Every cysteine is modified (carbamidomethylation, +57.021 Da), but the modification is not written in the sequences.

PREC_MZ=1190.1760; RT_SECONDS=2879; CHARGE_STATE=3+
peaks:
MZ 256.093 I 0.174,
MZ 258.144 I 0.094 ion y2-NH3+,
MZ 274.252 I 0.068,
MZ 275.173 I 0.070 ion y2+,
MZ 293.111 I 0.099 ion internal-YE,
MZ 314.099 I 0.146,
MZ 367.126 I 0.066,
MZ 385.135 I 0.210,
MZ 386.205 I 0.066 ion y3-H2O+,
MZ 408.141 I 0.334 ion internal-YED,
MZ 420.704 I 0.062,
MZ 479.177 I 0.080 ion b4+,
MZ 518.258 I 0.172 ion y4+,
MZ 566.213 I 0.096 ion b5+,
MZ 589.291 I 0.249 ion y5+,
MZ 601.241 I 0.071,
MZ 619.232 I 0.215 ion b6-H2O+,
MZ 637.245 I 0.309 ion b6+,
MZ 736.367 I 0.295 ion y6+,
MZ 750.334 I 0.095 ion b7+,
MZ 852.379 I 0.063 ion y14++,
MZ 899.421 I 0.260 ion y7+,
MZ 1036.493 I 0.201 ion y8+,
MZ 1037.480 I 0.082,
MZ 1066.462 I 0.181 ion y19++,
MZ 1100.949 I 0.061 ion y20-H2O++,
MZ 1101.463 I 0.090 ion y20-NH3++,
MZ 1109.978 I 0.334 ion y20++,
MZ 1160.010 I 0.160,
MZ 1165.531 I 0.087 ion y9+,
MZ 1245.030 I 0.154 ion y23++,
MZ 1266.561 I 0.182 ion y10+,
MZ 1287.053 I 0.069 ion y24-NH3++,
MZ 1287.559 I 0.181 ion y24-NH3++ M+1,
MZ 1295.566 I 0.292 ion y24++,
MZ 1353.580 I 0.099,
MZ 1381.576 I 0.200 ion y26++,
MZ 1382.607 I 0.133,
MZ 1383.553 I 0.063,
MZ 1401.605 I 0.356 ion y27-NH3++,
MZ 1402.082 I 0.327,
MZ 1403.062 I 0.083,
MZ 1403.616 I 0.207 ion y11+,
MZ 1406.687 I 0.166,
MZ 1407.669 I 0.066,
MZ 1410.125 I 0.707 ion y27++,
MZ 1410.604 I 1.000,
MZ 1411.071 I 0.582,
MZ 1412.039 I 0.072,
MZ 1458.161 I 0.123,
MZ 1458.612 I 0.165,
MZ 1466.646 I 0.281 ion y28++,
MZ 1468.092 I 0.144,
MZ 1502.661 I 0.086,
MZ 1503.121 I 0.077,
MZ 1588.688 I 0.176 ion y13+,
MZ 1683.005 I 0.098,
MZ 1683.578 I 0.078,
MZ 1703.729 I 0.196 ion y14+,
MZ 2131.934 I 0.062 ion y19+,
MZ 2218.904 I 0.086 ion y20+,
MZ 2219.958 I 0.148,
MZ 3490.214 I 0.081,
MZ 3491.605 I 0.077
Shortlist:
1. AYEDSALGGDTGNVSGGAQDDNAHTEHYFANEQK (99%)
Modified residues: none
Theoretical neutral mass: 3567.5047 Da
Error: +0.4 ppm
Bond coverage: 20 of 33
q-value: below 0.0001
Source protein: Reticulon-like protein (Rtnl1, E1JHT6)
Residues: 26-59
Order not shown by the fragments: A1-D4, G9-D10, G12-V14, G16-D20, N22-A23, N31-E32, Q33-K34

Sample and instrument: The biological material was derived from Drosophila melanogaster. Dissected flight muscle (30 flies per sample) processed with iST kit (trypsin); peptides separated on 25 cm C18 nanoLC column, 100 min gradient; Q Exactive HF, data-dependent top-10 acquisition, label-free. The sample: material: flight muscle. Digestion enzyme: trypsin. The fragmentation method was HCD, and the measurements were made on Q Exactive HF.